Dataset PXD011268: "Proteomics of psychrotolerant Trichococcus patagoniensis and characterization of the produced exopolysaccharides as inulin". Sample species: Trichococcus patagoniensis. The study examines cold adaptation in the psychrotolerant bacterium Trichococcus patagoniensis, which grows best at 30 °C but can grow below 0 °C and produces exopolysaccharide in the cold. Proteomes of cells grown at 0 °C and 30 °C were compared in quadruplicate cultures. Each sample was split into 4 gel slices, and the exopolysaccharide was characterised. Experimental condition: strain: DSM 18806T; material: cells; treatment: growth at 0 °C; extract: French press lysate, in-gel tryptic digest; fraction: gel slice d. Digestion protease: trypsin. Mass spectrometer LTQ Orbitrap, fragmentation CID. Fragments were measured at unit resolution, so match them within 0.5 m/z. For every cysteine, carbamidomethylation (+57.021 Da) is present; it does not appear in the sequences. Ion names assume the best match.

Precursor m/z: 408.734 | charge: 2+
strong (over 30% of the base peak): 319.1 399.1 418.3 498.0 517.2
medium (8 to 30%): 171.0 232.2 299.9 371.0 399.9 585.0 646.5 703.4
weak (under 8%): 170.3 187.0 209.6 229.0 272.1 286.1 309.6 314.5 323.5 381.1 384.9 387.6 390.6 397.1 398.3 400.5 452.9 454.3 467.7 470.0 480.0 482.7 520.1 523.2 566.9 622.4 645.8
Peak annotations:
418.3: y4
319.1: y3
399.1: b4
517.2: y5
498.0: b5
299.9: b3
703.4: y7
646.5: y6
232.2: y2
171.0: b2
585.0: b6
381.1: b4-H2O
272.1: a3
Best candidate: LGEVVSGR
Certainty: confident, 99%
Lower-ranked matches: none in contention
Mods: none
Formula: C34H61N11O12
Monoisotopic mass: 815.4501 Da
Explained intensity: 76%
Bond coverage: 6 of 7
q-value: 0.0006
From protein: S1 motif domain-containing protein (C8U37_10754, A0A2T5ILI3)
Neutral mass: 815.453 Da